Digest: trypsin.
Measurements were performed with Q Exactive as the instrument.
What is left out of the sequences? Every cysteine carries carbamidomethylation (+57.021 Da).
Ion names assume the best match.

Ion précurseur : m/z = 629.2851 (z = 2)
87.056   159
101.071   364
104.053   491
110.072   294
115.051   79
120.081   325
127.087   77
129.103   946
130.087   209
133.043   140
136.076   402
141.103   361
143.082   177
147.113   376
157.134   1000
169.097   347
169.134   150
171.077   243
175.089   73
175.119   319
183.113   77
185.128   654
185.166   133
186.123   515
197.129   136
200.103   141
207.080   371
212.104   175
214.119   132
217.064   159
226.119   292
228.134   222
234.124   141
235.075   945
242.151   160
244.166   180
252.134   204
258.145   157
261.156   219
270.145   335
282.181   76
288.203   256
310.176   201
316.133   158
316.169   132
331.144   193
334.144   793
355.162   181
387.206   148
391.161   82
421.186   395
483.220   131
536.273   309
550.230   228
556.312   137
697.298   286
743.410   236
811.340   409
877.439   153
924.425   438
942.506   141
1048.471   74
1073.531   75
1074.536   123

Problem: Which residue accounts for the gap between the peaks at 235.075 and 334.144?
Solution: The difference is 99.069, which corresponds to valine (V), residue mass 99.068.

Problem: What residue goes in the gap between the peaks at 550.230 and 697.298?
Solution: Gap 147.068: phenylalanine (F), residue mass 147.068.

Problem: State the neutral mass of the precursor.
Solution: 1256.556 Da, i.e. (m/z − 1.00728) × 2.

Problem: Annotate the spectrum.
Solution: 147.113 -> y1, 261.156 -> y2, 421.186 -> y3, 550.230 -> y4, 697.298 -> y5, 811.340 -> y6, 924.425 -> y7, 235.075 -> b2, 334.144 -> b3, 129.103 -> y1-18, 130.087 -> y1-17, 171.077 -> b2-64, 217.064 -> b2-18, 270.145 -> b3-64, 316.133 -> b3-18, 207.080 -> a2, 391.161 -> NFE internal, 87.056 -> immonium N, 104.053 -> immonium M, 120.081 -> immonium F, 133.043 -> immonium C(cam)

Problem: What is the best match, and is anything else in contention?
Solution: M(ox)SVINFECNK
Match confidence: 99%

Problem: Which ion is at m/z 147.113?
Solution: The m/z 147.113 peak is y1, meaning the last residue (K), charge 1+.

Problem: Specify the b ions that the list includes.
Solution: b2 and b3.

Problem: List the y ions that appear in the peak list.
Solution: y1, y2, y3, y4, y5, y6 and y7.

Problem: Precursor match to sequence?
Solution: The theoretical m/z is 629.2837, which gives an error of +2.1 ppm.